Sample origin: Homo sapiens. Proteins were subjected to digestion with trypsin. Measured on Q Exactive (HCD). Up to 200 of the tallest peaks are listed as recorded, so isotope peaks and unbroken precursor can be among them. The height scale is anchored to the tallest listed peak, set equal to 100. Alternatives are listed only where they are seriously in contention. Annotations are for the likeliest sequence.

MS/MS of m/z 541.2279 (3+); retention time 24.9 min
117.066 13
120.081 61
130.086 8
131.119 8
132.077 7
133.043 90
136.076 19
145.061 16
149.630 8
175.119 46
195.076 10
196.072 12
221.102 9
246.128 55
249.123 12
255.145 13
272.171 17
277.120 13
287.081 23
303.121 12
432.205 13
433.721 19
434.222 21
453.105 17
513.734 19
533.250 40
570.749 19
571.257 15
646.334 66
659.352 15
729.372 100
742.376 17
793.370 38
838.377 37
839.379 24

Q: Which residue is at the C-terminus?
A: Arginine, symbol R.

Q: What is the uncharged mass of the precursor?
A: Neutral mass = 3 × (m/z − 1.00728) = 1620.662 Da.

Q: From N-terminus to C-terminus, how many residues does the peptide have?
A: Peptide length = 13 residues.

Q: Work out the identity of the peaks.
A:
| m/z | ion |
|---|---|
| 117.066 | a2 |
| 133.043 | imm. C(cam) |
| 145.061 | b2 |
| 175.119 | y1 |
| 255.145 | y2-NH3 |
| 272.171 | y2 |
| 287.081 | b3-H2O |
| 432.205 | y3 |
| 533.250 | y4 |
| 646.334 | y5 |
| 729.372 | y6-CH4SO |
| 793.370 | y6 |

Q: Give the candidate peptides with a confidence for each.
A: GSC[+57.0215]LNC[+57.0215]HM[+15.9949]LTC[+57.0215]PR
Probability correct: 0.99